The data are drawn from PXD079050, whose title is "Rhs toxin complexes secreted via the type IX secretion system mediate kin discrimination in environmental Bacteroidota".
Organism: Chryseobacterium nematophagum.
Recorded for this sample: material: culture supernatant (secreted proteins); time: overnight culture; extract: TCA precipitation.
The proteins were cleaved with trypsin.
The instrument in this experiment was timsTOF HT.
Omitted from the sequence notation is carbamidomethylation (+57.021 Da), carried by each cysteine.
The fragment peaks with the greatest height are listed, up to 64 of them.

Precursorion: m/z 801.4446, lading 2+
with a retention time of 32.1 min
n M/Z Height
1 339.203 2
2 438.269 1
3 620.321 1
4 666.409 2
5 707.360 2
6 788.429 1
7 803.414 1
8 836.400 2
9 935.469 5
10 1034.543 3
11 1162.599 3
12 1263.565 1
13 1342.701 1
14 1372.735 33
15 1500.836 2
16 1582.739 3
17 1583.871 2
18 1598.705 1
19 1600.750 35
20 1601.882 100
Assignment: TKPLQVVESASSEVK, 0.99
Intensity explained: 76%
Protein: Electron transfer flavoprotein subunit beta (D1631_11605, A0A3M7TG19)
Location: 197-211
Order taken from the database: P3-L4, A10-K15
Annotation:
- int PLQ, 339.203
- int PLQV, 438.269
- y6, 620.321
- y7, 707.360
- y8, 836.400
- y9, 935.469
- y10, 1034.543
- y11, 1162.599
- y13, 1372.735
- y14, 1500.836
- parent, 1601.882